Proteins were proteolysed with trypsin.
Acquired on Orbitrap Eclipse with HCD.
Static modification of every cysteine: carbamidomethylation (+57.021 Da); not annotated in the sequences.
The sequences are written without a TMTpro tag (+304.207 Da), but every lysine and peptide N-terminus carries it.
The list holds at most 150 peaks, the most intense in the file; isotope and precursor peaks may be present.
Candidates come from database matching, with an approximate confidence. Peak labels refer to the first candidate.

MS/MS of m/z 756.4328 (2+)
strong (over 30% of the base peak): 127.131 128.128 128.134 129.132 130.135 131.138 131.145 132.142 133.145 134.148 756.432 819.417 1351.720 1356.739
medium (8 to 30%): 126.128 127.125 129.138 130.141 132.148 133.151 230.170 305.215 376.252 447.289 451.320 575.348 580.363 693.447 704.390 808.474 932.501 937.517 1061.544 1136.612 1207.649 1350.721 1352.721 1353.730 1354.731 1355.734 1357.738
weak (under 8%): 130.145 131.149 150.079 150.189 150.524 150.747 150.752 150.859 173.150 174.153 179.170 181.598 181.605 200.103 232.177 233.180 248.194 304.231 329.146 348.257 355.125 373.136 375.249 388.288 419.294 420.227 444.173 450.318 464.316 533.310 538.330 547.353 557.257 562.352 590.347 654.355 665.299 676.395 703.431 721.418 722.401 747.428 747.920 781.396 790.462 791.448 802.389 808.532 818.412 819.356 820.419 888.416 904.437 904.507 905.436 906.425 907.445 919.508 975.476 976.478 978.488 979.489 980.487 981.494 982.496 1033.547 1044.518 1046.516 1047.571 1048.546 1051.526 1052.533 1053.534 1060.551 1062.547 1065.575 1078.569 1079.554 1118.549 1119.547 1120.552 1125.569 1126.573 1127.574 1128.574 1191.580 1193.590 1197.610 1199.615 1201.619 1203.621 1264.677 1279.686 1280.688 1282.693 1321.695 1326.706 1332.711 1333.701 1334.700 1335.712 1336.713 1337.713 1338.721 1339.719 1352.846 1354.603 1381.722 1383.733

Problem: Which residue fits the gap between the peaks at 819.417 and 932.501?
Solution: gap=113.084; residue=leucine or isoleucine (L/I); residue mass=113.084

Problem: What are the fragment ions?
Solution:
mz,ion
451.320,y1
580.363,y2
693.447,y3
808.474,y4
937.517,y5
1065.575,y6
1136.612,y7
376.252,b1
447.289,b2
575.348,b3
704.390,b4
819.417,b5
932.501,b6
1061.544,b7
562.352,y2-H2O
790.462,y4-H2O
791.448,y4-NH3
919.508,y5-H2O
1047.571,y6-H2O
1048.546,y6-NH3
802.389,b5-NH3
1044.518,b7-NH3
348.257,a1
419.294,a2
547.353,a3
676.395,a4
904.507,a6
1033.547,a7
747.428,prec-H2O^2
747.920,prec-NH3^2
756.432,prec^2
200.103,internal AQ
329.146,internal AQE
355.125,internal QED-H2O
373.136,internal QED
444.173,internal AQED
305.215,intact tag
126.128,reporter
127.125,reporter
127.131,reporter
128.128,reporter
128.134,reporter
129.132,reporter
129.138,reporter
130.135,reporter
130.141,reporter
130.145,reporter
131.138,reporter
131.145,reporter
131.149,reporter
132.142,reporter
132.148,reporter
133.145,reporter
133.151,reporter
134.148,reporter
820.419,b5 13C
1062.547,b7 13C

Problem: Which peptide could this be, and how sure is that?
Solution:
  AAQEDLEK (99%)

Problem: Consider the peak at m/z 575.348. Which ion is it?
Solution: That's b3 at m/z 575.348, in other words the first 3 residues (AAQ), charge 1+.

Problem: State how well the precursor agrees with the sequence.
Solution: Expected m/z 756.4317; deviation +1.5 ppm.